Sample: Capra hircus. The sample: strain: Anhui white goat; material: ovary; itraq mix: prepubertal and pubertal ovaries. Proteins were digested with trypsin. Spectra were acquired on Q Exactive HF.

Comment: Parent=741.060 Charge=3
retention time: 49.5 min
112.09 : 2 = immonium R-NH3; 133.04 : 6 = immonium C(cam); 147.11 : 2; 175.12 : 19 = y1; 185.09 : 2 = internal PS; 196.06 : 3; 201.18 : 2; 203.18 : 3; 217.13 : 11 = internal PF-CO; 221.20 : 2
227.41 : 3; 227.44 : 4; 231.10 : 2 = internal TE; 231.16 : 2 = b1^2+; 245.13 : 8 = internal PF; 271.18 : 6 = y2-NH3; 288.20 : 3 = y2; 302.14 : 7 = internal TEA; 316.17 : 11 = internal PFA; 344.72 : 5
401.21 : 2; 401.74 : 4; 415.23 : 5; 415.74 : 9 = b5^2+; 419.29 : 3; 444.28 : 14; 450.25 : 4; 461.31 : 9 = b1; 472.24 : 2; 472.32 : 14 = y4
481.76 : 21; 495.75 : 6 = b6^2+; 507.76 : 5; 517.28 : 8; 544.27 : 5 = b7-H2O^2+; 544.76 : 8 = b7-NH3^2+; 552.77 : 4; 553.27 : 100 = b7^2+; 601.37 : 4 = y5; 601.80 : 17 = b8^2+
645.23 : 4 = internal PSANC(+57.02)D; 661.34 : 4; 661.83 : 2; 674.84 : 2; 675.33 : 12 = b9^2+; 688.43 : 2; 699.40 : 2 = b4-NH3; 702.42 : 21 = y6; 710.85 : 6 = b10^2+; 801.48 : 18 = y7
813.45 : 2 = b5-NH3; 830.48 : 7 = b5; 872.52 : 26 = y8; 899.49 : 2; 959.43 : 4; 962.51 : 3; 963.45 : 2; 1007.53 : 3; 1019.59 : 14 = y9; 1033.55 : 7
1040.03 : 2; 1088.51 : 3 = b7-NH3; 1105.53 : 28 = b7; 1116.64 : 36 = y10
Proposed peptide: (+304.21)-RPSANC(+57.02)DPFAVTEALIR, 0.99
Calculated mass: 2220.1628 Da
Share of listed intensity explained: 77%
Bonds covered: 12 of 16
Protein: Glutamine synthetase (GLUL, A0A452G2Q3)
Species: Capra hircus
Neutral mass: 2220.158 Da